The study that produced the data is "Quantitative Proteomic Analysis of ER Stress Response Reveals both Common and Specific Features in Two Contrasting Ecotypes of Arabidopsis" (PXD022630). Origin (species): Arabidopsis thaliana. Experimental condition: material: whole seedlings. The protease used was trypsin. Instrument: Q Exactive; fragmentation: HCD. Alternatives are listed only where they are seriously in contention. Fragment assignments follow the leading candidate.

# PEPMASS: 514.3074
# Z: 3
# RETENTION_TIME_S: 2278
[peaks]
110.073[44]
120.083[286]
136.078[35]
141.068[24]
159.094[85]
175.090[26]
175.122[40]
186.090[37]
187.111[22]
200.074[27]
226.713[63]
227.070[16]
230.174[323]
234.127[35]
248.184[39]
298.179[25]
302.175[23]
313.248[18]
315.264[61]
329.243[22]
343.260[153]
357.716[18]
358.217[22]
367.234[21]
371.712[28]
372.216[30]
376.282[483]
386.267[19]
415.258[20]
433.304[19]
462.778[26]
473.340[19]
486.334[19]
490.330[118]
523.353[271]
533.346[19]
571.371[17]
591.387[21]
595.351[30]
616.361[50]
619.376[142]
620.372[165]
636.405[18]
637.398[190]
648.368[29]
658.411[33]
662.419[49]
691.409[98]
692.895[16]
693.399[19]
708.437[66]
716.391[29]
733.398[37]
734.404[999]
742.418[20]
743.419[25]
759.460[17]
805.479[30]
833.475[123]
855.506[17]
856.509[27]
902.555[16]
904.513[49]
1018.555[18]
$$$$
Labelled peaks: 376.282 y1 +K[TMT6plex], 523.353 y2 +F, 637.398 y3 +N, 708.437 y4 +A, 343.260 b1 +[TMT6plex]-I, 490.330 b2 +F, 619.376 b3 +E, 734.404 b4 +D, 833.475 b5 +V, 904.513 b6 +A, 1018.555 b7 +N, 620.372 y3-17, 691.409 y4-17, 716.391 b4-18, 315.264 a1, 805.479 a5, 186.090 int. AN, 120.083 immonium F, 230.174 tag ion
Leading candidate: [TMT6plex]-IFEDVANFK[TMT6plex] [99%]
PTMs: a TMT 6/10/11-plex tag on the N-terminus and a TMT 6/10/11-plex tag on K9
Chemical formula: C67[13C]8H115N13[15N]2O19
Mass error: +19.5 ppm
Intensity explained: 75%
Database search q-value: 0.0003
Neutral mass: 1539.900 Da